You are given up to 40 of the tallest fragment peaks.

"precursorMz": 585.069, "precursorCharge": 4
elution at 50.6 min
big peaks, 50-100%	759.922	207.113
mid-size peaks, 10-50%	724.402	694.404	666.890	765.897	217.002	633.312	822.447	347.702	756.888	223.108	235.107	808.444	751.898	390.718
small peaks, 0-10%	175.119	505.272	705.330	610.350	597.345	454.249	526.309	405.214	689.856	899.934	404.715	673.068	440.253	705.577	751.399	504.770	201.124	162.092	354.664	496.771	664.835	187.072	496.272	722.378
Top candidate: HRELFLSRQFESLPATHIR 0.90
Mods: none
Intensity explained: 21%
Cleavages seen: 6 of 18
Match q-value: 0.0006
Residues whose order the peaks leave open: H1-E11, T16-I18
Assigned peaks: {"175.119": "y1", "347.702": "y6^2", "526.309": "y4", "597.345": "y5", "694.404": "y6", "722.378": "b11^2", "756.888": "b12-18^2", "765.897": "b12^2", "822.447": "b13^2"}

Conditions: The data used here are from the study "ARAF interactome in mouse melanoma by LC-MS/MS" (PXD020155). Sample source (organism): Mus musculus. Sample details: strain: NRAS-mutated mouse melanoma cells; material: cultured melanoma cells; medium: HAM F-12 with 10% fetal bovine serum; extract: anti-ARAF immunoprecipitation, on-bead tryptic digest. Digestion was done with trypsin. Data were collected with HCD fragmentation on Q Exactive HF-X.